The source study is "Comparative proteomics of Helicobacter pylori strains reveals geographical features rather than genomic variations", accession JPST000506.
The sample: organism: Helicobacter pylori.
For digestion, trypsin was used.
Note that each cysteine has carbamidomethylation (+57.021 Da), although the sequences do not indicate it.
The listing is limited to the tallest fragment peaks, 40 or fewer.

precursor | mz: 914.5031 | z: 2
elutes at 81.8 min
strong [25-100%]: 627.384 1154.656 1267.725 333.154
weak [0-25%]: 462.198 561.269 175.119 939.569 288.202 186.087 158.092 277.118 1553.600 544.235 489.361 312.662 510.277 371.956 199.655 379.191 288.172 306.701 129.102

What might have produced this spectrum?
NAFEVLTNAQIPLELR
How sure: 99%

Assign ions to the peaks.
{"y5": 627.384, "y10": 1154.656, "y11": 1267.725, "b3": 333.154, "b4": 462.198, "b5": 561.269, "y1": 175.119, "y8": 939.569, "y2": 288.202, "b2": 186.087, "a2": 158.092, "internal FE": 277.118, "b5-NH3": 544.235}

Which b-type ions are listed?
b2, b3, b4 and b5.

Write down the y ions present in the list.
y1, y2, y5, y8, y10 and y11.

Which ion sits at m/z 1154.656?
m/z 1154.656 is labelled y10, which refers to the last 10 residues (TNAQIPLELR), charge 1+.

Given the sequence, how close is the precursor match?
Theoretical m/z 914.5018; mass error +1.4 ppm.